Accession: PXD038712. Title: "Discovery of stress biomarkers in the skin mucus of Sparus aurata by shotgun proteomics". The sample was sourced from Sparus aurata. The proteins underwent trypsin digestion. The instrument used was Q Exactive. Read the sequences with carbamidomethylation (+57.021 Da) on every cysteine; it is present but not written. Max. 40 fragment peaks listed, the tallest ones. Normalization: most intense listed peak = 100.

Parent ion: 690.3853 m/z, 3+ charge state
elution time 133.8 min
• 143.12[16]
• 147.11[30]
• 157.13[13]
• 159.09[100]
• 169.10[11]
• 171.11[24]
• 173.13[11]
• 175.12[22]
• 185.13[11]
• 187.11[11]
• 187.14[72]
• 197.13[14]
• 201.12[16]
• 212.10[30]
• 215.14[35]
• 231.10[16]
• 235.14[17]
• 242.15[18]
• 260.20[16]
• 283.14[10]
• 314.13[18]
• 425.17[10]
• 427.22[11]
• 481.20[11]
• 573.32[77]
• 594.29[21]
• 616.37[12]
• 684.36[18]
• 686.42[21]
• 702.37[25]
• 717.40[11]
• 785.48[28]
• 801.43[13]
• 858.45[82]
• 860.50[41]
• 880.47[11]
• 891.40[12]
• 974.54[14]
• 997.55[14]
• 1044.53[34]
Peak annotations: 143.12 is a2, 171.11 is b2, 175.12 is y1, 242.15 is b3, 616.37 is y6, 860.50 is y8, 974.54 is y9
First choice: VAAVESSPGIIANPFATGIVR
Estimated confidence: fairly high, 90%
Not ruled out: none found
Monoisotopic mass: 2068.1317 Da
Share of listed intensity explained: 15%
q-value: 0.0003
Protein match: Protein scribble homolog (SCRIB, A0A671XTZ5)
Organism: Sparus aurata
Order taken from the database: V1-A2, V4-A12, P14-F15, A16-V20